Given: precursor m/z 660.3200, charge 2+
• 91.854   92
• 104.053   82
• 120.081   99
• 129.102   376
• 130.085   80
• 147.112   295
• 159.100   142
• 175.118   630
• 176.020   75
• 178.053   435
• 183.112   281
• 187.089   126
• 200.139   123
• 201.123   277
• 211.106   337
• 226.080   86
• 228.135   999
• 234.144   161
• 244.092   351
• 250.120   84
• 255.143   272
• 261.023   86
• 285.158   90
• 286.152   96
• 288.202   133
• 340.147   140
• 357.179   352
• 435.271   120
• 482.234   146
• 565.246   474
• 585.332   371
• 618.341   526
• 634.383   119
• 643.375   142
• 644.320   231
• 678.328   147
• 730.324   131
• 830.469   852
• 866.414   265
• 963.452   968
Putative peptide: LNEPSTISEDSK 99%
Molecular formula: C54H90N14O24
Backbone bonds with an ion: 7 of 11
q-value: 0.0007
From protein: Transcriptional regulatory protein RCO1 (RCO1, Q04779)
Location: 96-107
Species: Saccharomyces cerevisiae
Stretches of unproven order: L1-N2, S5-T6, S8-D10
Ions assigned: 147.112 (y1) | 234.144 (y2) | 565.246 (y5) | 678.328 (y6) | 866.414 (y8) | 963.452 (y9) | 482.234 (y9^2) | 228.135 (b2) | 357.179 (b3) | 129.102 (y1-H2O) | 130.085 (y1-NH3) | 211.106 (b2-NH3) | 340.147 (b3-NH3) | 200.139 (a2) | 183.112 (int. IS-H2O) | 201.123 (int. IS) | 226.080 (int. NE-H2O) | 244.092 (int. NE)

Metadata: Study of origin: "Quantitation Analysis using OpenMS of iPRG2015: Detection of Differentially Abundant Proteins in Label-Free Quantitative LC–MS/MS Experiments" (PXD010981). Source organism: Saccharomyces cerevisiae. Benchmark study testing how statistical analysis affects the detection of differentially abundant proteins in label-free LC-MS/MS. Four samples with a constant yeast tryptic digest background were spiked with six proteins at different known amounts, and each sample was analysed in three acquisitions. This project holds the OpenMS analysis exported to mzTab. Recorded for this sample: strain: S288c (ATCC 204508); material: tryptic digest of whole cells with spiked-in protein digests; spike-in mixture: sample 1. Proteins were subjected to digestion with trypsin. Instrument: Q Exactive (fragmentation by HCD).